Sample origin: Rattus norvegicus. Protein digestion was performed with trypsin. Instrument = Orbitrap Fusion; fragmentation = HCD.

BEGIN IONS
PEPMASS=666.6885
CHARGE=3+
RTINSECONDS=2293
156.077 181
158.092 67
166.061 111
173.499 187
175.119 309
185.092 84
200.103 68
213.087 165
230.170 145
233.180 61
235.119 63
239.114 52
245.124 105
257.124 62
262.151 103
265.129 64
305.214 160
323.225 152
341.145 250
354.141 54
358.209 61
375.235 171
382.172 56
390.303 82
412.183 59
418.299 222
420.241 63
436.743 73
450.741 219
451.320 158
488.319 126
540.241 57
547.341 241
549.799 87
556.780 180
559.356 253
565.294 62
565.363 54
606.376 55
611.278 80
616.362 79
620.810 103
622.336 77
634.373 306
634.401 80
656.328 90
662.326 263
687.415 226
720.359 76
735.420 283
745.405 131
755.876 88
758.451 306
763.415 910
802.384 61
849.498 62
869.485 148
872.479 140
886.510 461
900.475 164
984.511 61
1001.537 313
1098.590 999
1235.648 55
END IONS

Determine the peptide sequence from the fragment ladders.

The precursor at m/z 666.6885, charge 3+, has a neutral mass of 1997.044 Da.

Reading from the C-terminal end, the y series starts at water plus a proton (19.018):
y1 175.119: +156.101 = R
y2 262.151: +87.032 = S
y3 375.235: +113.084 = L/I
y4 488.319: +113.084 = L/I
y5 559.356: +71.037 = A
y6 687.415: +128.059 = Q
y7 758.451: +71.036 = A
y8 886.510: +128.059 = Q
y9 1001.537: +115.027 = D
y10 1098.590: +97.053 = P
y11 1235.648: +137.058 = H
Taking the last y ion from MH+ leaves 762.40 = a stretch that the mass alone does not identify

The b-ion series, read from the N-terminus, with a start of 1.007 (one proton):
b1 418.299: +417.292 = L/I with the terminal +304.21
b2 547.341: +129.042 = E
b3 634.373: +87.032 = S
b4 763.415: +129.042 = E
b5 900.475: +137.060 = H

Spectrum assigned to (tmtpro)-LESEHPDQAQAILSR (calc. 1997.050 Da). Caveat: nothing in these steps tells L from I.

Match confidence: high
Marked peaks: y1 +R (175.119), y2 +S (262.151), y3 +L (375.235), y4 +I (488.319), y5 +A (559.356), y6 +Q (687.415), y7 +A (758.451), y8 +Q (886.510), y9 +D (1001.537), y10 +P (1098.590), y10²⁺ (549.799), y11 +H (1235.648), b1 +(tmtpro)-L (418.299), b2 +E (547.341), b3 +S (634.373), b4 +E (763.415), b5 +H (900.475), b5²⁺ (450.741), b7²⁺ +PD (556.780), b8²⁺ +Q (620.810), b9²⁺ +A (656.328), b10²⁺ +Q (720.359), b11²⁺ +A (755.876), y1-NH3 (158.092), y2-NH3 (245.124), y3-NH3 (358.209), y8-NH3 (869.485), y9-NH3 (984.511), b3-H2O (616.362), b4-H2O (745.405), a1 (390.303), a3 (606.376), a4 (735.420), a5 (872.479), int(PD-CO) (185.092), int(QA) (200.103), int(PD) (213.087), int(HP) (235.119), int(PDQ) (341.145), int(SEH) (354.141), int(PDQA) (412.183), int(PDQAQ) (540.241), int(PDQAQA) (611.278), intact tag (305.214)